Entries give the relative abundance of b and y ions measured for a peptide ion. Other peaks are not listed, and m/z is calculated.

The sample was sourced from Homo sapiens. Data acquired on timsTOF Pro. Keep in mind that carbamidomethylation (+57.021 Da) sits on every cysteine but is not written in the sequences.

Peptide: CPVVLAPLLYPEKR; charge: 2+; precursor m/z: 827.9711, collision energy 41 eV
#1 m=357.159 i=1.00 (b3)
#2 m=456.228 i=0.72 (b4)
#3 m=529.309 i=0.42 (y4)
#4 m=569.312 i=0.54 (b5)
#5 m=640.349 i=0.70 (b6)
#6 m=692.373 i=0.43 (y5)
#7 m=805.457 i=0.24 (y6)
#8 m=1015.594 i=0.41 (y8)
#9 m=1086.631 i=0.26 (y9)
#10 m=1199.715 i=0.43 (y10)

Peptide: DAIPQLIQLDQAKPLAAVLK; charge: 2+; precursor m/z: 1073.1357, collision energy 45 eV
#1 m=260.197 i=0.57 (y2)
#2 m=300.155 i=0.10 (b3)
#3 m=359.265 i=0.23 (y3)
#4 m=430.302 i=0.27 (y4)
#5 m=501.340 i=0.60 (y5)
#6 m=525.267 i=0.38 (b5)
#7 m=638.351 i=1.00 (b6)
#8 m=711.476 i=0.47 (y7)
#9 m=751.435 i=0.42 (b7)
#10 m=879.493 i=0.99 (b8)
#11 m=910.608 i=0.56 (y9)
#12 m=992.578 i=0.29 (b9)
#13 m=1038.667 i=0.13 (y10)
#14 m=1107.604 i=0.28 (b10)
#15 m=1153.694 i=0.39 (y11)
#16 m=1235.663 i=0.32 (b11)
#17 m=1394.837 i=0.11 (y13)

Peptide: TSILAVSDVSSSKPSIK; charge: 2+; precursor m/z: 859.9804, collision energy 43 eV
#1 m=260.197 i=0.21 (y2)
#2 m=302.171 i=0.59 (b3)
#3 m=415.255 i=0.40 (b4)
#4 m=444.282 i=0.75 (y4)
#5 m=486.292 i=1.00 (b5)
#6 m=572.377 i=0.24 (y5)
#7 m=585.361 i=0.58 (b6)
#8 m=659.409 i=0.26 (y6)
#9 m=672.393 i=0.21 (b7)
#10 m=746.441 i=0.38 (y7)
#11 m=787.420 i=0.33 (b8)
#12 m=833.473 i=0.41 (y8)
#13 m=886.488 i=0.07 (b9)
#14 m=932.541 i=0.22 (y9)
#15 m=973.520 i=0.19 (b10)
#16 m=1047.568 i=0.24 (y10)
#17 m=1134.600 i=0.53 (y11)
#18 m=1233.668 i=0.14 (y12)
#19 m=1304.706 i=0.24 (y13)
#20 m=1417.790 i=0.06 (y14)
#21 m=1572.848 i=0.27 (b16)

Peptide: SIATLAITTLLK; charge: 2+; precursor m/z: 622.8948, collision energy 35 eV
#1 m=201.123 i=0.64 (b2)
#2 m=260.197 i=0.36 (y2)
#3 m=272.160 i=0.71 (b3)
#4 m=373.208 i=0.28 (b4)
#5 m=373.281 i=0.24 (y3)
#6 m=474.329 i=0.44 (y4)
#7 m=486.292 i=0.25 (b5)
#8 m=557.329 i=0.47 (b6)
#9 m=575.376 i=0.74 (y5)
#10 m=670.413 i=0.19 (b7)
#11 m=688.460 i=0.74 (y6)
#12 m=759.497 i=1.00 (y7)
#13 m=872.582 i=0.32 (y8)
#14 m=973.629 i=0.50 (y9)
#15 m=1044.666 i=0.63 (y10)

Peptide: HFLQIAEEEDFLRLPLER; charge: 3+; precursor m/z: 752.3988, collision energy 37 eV
#1 m=285.135 i=0.91 (b2)
#2 m=304.162 i=0.52 (y2)
#3 m=398.219 i=0.29 (b3)
#4 m=417.246 i=0.29 (y3)
#5 m=420.224 i=0.29 (b7++)
#6 m=484.745 i=0.59 (b8++)
#7 m=514.298 i=0.95 (y4)
#8 m=522.322 i=0.74 (y8++)
#9 m=526.277 i=0.29 (b4)
#10 m=627.382 i=0.66 (y5)
#11 m=639.361 i=0.67 (b5)
#12 m=644.356 i=0.88 (y10++)
#13 m=708.878 i=1.00 (y11++)
#14 m=773.399 i=0.48 (y12++)
#15 m=808.918 i=0.70 (y13++)
#16 m=839.441 i=0.27 (b7)
#17 m=865.460 i=0.76 (y14++)
#18 m=929.489 i=0.24 (y15++)
#19 m=968.484 i=0.27 (b8)
#20 m=976.517 i=0.30 (b16++)
#21 m=986.031 i=0.95 (y16++)
#22 m=1059.565 i=0.50 (y17++)
#23 m=1287.706 i=0.13 (y10)

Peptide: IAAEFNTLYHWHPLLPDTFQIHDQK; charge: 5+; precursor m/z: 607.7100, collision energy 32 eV
#1 m=275.171 i=0.10 (y2)
#2 m=385.208 i=1.00 (b4)
#3 m=390.198 i=0.57 (y3)
#4 m=527.257 i=0.92 (y4)
#5 m=532.277 i=0.49 (b5)
#6 m=566.275 i=0.57 (y9++)
#7 m=614.801 i=0.58 (y10++)
#8 m=640.341 i=0.66 (y5)
#9 m=646.320 i=0.26 (b6)
#10 m=671.344 i=0.36 (y11++)
#11 m=742.359 i=0.10 (b12++)
#12 m=747.367 i=0.12 (b7)
#13 m=768.400 i=0.73 (y6)
#14 m=776.412 i=0.39 (y13++)
#15 m=790.886 i=0.43 (b13++)
#16 m=860.451 i=0.20 (b8)
#17 m=915.468 i=0.45 (y7)
#18 m=952.496 i=0.35 (b16++)
#19 m=1016.516 i=0.34 (y8)
#20 m=1088.042 i=0.39 (y17++)
#21 m=1131.543 i=0.35 (y9)
#22 m=1195.108 i=0.20 (y19++)
#23 m=1228.596 i=0.21 (y10)
#24 m=1341.680 i=0.19 (y11)
#25 m=1580.765 i=0.26 (b13)

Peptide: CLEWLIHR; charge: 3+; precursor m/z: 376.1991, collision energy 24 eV
#1 m=274.122 i=0.53 (b2)
#2 m=312.178 i=0.56 (y2)
#3 m=403.165 i=0.29 (b3)
#4 m=425.262 i=1.00 (y3)
#5 m=538.346 i=0.83 (y4)
#6 m=589.244 i=0.34 (b4)
#7 m=724.425 i=0.33 (y5)
#8 m=853.468 i=0.26 (y6)

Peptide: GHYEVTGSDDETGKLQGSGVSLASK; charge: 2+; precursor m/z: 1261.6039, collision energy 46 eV
#1 m=305.182 i=0.40 (y3)
#2 m=358.151 i=0.60 (b3)
#3 m=505.298 i=1.00 (y5)
#4 m=586.262 i=0.15 (b5)
#5 m=805.441 i=0.96 (y9)
#6 m=1190.460 i=0.31 (b11)

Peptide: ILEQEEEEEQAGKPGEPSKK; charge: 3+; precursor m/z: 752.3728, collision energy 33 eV
#1 m=227.175 i=0.55 (b2)
#2 m=356.218 i=0.57 (b3)
#3 m=459.293 i=0.76 (y4)
#4 m=464.267 i=0.70 (y9++)
#5 m=484.277 i=0.63 (b4)
#6 m=499.785 i=0.72 (y10++)
#7 m=588.335 i=0.49 (y5)
#8 m=613.319 i=0.10 (b5)
#9 m=628.336 i=0.54 (y12++)
#10 m=645.357 i=0.20 (y6)
#11 m=692.857 i=0.40 (y13++)
#12 m=742.362 i=0.43 (b6)
#13 m=742.409 i=0.59 (y7)
#14 m=757.354 i=0.20 (b13++)
#15 m=757.378 i=0.41 (y14++)
#16 m=821.900 i=0.31 (y15++)
#17 m=886.421 i=1.00 (y16++)
#18 m=927.526 i=0.13 (y9)
#19 m=950.450 i=0.68 (y17++)
#20 m=1014.971 i=0.64 (y18++)
#21 m=1071.513 i=0.40 (y19++)
#22 m=1126.621 i=0.34 (y11)
#23 m=1255.664 i=0.27 (y12)

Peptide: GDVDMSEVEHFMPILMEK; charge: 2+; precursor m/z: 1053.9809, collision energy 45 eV
#1 m=276.155 i=0.55 (y2)
#2 m=387.151 i=0.56 (b4)
#3 m=407.196 i=1.00 (y3)
#4 m=518.192 i=0.54 (b5)
#5 m=520.280 i=0.50 (y4)
#6 m=605.224 i=0.11 (b6)
#7 m=633.364 i=0.33 (y5)
#8 m=730.417 i=0.96 (y6)
#9 m=734.266 i=0.12 (b7)
#10 m=833.335 i=0.12 (b8)
#11 m=861.457 i=0.52 (y7)
#12 m=962.377 i=0.10 (b9)
#13 m=1008.526 i=0.56 (y8)
#14 m=1099.436 i=0.54 (b10)
#15 m=1145.585 i=0.59 (y9)
#16 m=1246.505 i=0.39 (b11)
#17 m=1274.627 i=0.26 (y10)
#18 m=1373.696 i=0.10 (y11)
#19 m=1377.545 i=0.22 (b12)
#20 m=1700.766 i=0.12 (b15)

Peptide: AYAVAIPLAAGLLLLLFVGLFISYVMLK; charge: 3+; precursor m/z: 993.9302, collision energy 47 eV
#1 m=235.108 i=0.42 (b2)
#2 m=306.145 i=0.22 (b3)
#3 m=391.237 i=0.25 (y3)
#4 m=405.213 i=0.42 (b4)
#5 m=476.250 i=1.00 (b5)
#6 m=490.306 i=0.12 (y4)
#7 m=589.334 i=0.53 (b6)
#8 m=653.369 i=0.27 (y5)
#9 m=686.387 i=0.11 (b7)
#10 m=740.401 i=0.20 (y6)
#11 m=765.444 i=0.05 (y13++)
#12 m=853.485 i=0.06 (y7)
#13 m=941.545 i=0.05 (b10)
#14 m=998.567 i=0.26 (b11)
#15 m=1000.554 i=0.16 (y8)
#16 m=1111.651 i=0.24 (b12)
#17 m=1113.638 i=0.23 (y9)
#18 m=1170.659 i=0.21 (y10)
#19 m=1196.228 i=0.14 (y22++)
#20 m=1269.728 i=0.05 (y11)
#21 m=1416.796 i=0.21 (y12)

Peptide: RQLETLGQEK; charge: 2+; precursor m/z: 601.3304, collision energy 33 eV
#1 m=276.155 i=0.24 (y2)
#2 m=285.167 i=0.35 (b2)
#3 m=398.251 i=0.15 (b3)
#4 m=404.214 i=0.10 (y3)
#5 m=461.235 i=0.31 (y4)
#6 m=527.294 i=0.52 (b4)
#7 m=574.320 i=0.18 (y5)
#8 m=628.341 i=0.79 (b5)
#9 m=675.367 i=0.28 (y6)
#10 m=741.425 i=0.58 (b6)
#11 m=798.447 i=1.00 (b7)
#12 m=804.410 i=0.19 (y7)
#13 m=917.494 i=0.09 (y8)
#14 m=926.505 i=0.35 (b8)
#15 m=1045.552 i=0.16 (y9)
#16 m=1055.548 i=0.11 (b9)

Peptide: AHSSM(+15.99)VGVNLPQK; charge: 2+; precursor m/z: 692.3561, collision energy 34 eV
#1 m=209.103 i=0.46 (b2)
#2 m=275.171 i=0.40 (y2)
#3 m=296.135 i=0.52 (b3)
#4 m=372.224 i=1.00 (y3)
#5 m=383.167 i=0.70 (b4)
#6 m=485.308 i=0.44 (y4)
#7 m=530.203 i=0.31 (b5)
#8 m=599.351 i=0.22 (y5)
#9 m=629.271 i=0.80 (b6)
#10 m=686.293 i=0.23 (b7)
#11 m=755.441 i=0.20 (y7)
#12 m=785.361 i=0.28 (b8)
#13 m=854.509 i=0.21 (y8)
#14 m=899.404 i=0.76 (b9)
#15 m=1012.488 i=0.48 (b10)
#16 m=1088.577 i=0.27 (y10)
#17 m=1109.541 i=0.08 (b11)
#18 m=1175.609 i=0.08 (y11)
#19 m=1237.599 i=0.28 (b12)